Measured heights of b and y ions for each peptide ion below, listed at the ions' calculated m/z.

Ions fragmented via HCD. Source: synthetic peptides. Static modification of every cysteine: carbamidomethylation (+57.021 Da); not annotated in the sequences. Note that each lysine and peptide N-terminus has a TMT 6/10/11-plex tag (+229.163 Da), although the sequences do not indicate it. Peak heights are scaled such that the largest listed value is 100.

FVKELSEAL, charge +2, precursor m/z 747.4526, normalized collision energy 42
(132.102,12) (y1);(203.139,10) (y2);(377.239,82) (b1);(476.307,47) (b2);(481.807,100) (b4^2+);(538.349,45) (b5^2+);(581.865,49) (b6^2+);(646.387,56) (b7^2+);(681.905,11) (b8^2+);(833.565,5) (b3)
(962.608,9) (b4);(1018.598,9) (y7);(1117.667,8) (y8);(1162.724,2) (b6)

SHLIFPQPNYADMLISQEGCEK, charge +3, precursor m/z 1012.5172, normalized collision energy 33
(284.176,5) (b3^2+);(317.202,6) (b1);(340.718,6) (b4^2+);(376.276,76) (y1);(414.252,6) (b5^2+);(454.261,20) (b2);(505.318,19) (y2);(526.808,21) (b7^2+);(567.345,41) (b3);(575.335,5) (b8^2+)
(632.356,23) (b9^2+);(665.349,10) (y3);(680.429,75) (b4);(713.888,22) (b10^2+);(722.370,64) (y4);(749.406,7) (b11^2+);(806.920,100) (b12^2+);(827.498,97) (b5);(851.413,43) (y5);(872.440,24) (b13^2+)
(928.982,13) (b14^2+);(979.472,18) (y6);(985.524,11) (b15^2+);(1052.609,57) (b7);(1066.504,88) (y7);(1179.588,36) (y8);(1292.672,8) (y9)

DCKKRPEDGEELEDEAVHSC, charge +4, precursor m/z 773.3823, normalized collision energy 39
(179.048,35) (y1);(266.081,33) (y2);(345.197,21) (b1);(403.139,44) (y3);(459.286,2) (b5^3+);(534.652,9) (b7^3+);(572.994,61) (b8^3+);(592.001,3) (b9^3+);(635.015,15) (b10^3+);(678.029,40) (b11^3+)
(688.426,5) (b5^2+);(715.724,15) (b12^3+);(758.738,19) (b13^3+);(797.081,100) (b14^3+);(801.474,6) (b7^2+);(840.095,26) (b15^3+);(858.987,32) (b8^2+);(863.774,4) (b16^3+);(952.019,7) (b10^2+);(1016.540,13) (b11^2+)
(1073.083,3) (b12^2+);(1137.604,4) (b13^2+);(1195.117,25) (b14^2+);(1259.639,9) (b15^2+);(1295.157,4) (b16^2+)

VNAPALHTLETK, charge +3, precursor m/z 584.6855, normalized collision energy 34
(329.239,8) (b1);(376.276,21) (y1);(443.282,8) (b2);(466.779,53) (b7^2+);(477.323,51) (y2);(479.282,25) (y6^2+);(514.319,34) (b3);(517.303,53) (b8^2+);(535.824,2) (y7^2+);(573.845,6) (b9^2+)
(606.366,63) (y3);(611.371,6) (b4);(619.869,3) (y9^2+);(638.367,13) (b10^2+);(682.409,72) (b5);(688.890,3) (b11^2+);(712.409,2) (y11^2+);(719.450,64) (y4);(795.493,100) (b6);(820.498,69) (y5)
(932.552,3) (b7);(957.557,6) (y6)

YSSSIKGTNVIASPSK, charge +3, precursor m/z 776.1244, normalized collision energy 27
(280.684,3) (y3^2+);(376.276,6) (y1);(393.234,11) (b1);(463.308,4) (y2);(480.266,3) (b2);(560.361,55) (y3);(562.839,15) (b6^2+);(567.298,3) (b3);(591.350,4) (b7^2+);(641.874,17) (b8^2+)
(647.393,41) (y4);(654.330,3) (b4);(698.895,34) (b9^2+);(718.430,60) (y5);(748.430,96) (b10^2+);(767.414,5) (b5);(780.480,8) (y11^2+);(804.972,100) (b11^2+);(831.514,32) (y6);(837.022,3) (y12^2+)
(840.490,59) (b12^2+);(880.538,3) (y13^2+);(884.006,50) (b13^2+);(924.054,5) (y14^2+);(930.582,5) (y7);(967.570,13) (y15^2+);(1044.625,5) (y8);(1202.694,4) (y10)

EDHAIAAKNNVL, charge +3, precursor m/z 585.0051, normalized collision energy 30
(132.102,2) (y1);(231.170,2) (y2);(306.153,61) (b3^2+);(341.672,100) (b4^2+);(398.214,36) (b5^2+);(433.732,40) (b6^2+);(469.251,7) (b7^2+);(474.240,11) (b2);(611.299,17) (b3);(647.880,14) (b8^2+)
(682.336,21) (b4);(704.901,4) (b9^2+);(761.923,5) (b10^2+);(795.420,3) (b5);(816.514,7) (y5);(887.551,13) (y6);(958.588,21) (y7);(1071.672,4) (y8)

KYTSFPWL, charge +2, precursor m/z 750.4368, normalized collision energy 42
(318.181,27) (y2);(415.234,16) (y3);(469.789,100) (b4^2+);(543.323,46) (b5^2+);(562.302,1) (y4);(587.428,30) (b1);(591.850,4) (b6^2+);(750.491,29) (b2);(851.539,17) (b3);(938.571,26) (b4)
(1085.640,10) (b5);(1182.692,1) (b6)

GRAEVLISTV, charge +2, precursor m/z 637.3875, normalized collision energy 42
(118.086,9) (y1);(219.134,28) (y2);(287.192,2) (b1);(306.166,2) (y3);(371.724,49) (b5^2+);(428.266,100) (b6^2+);(443.293,5) (b2);(484.808,31) (b7^2+);(514.330,17) (b3);(528.324,23) (b8^2+)
(578.848,4) (b9^2+);(643.372,25) (b4);(742.441,30) (b5);(855.525,41) (b6);(968.609,6) (b7);(1055.641,3) (b8)

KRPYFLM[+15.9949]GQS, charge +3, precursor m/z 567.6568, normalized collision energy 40
(106.050,22) (y1);(234.108,3) (y2);(294.218,1) (b1^2+);(372.268,13) (b2^2+);(420.795,1) (b3^2+);(502.326,23) (b4^2+);(575.860,88) (b5^2+);(587.428,2) (b1);(632.403,100) (b6^2+);(705.920,17) (b7^2+)
(734.431,8) (b8^2+);(798.460,1) (b9^2+);(1150.714,3) (b5);(1263.798,3) (b6)

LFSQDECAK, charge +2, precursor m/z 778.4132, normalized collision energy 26
(343.254,91) (b1);(376.276,41) (y1);(447.313,20) (y2);(490.323,49) (b2);(577.355,25) (b3);(607.344,37) (y3);(705.413,19) (b4);(736.386,100) (y4);(820.440,98) (b5);(851.413,38) (y5)
(949.483,24) (b6);(979.472,20) (y6);(1066.504,59) (y7);(1109.513,17) (b7);(1180.551,19) (b8);(1213.572,95) (y8)

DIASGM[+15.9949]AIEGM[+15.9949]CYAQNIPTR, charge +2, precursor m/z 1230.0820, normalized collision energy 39
(175.119,13) (y1);(276.167,2) (y2);(345.197,100) (b1);(373.219,36) (y3);(458.281,45) (b2);(486.303,10) (y4);(529.318,40) (b3);(600.346,6) (y5);(616.350,21) (b4);(673.372,21) (b5)
(728.405,12) (y6);(799.442,12) (y7);(820.407,6) (b6);(891.444,7) (b7);(962.505,14) (y8);(1004.528,4) (b8);(1122.536,8) (y9);(1133.571,5) (b9)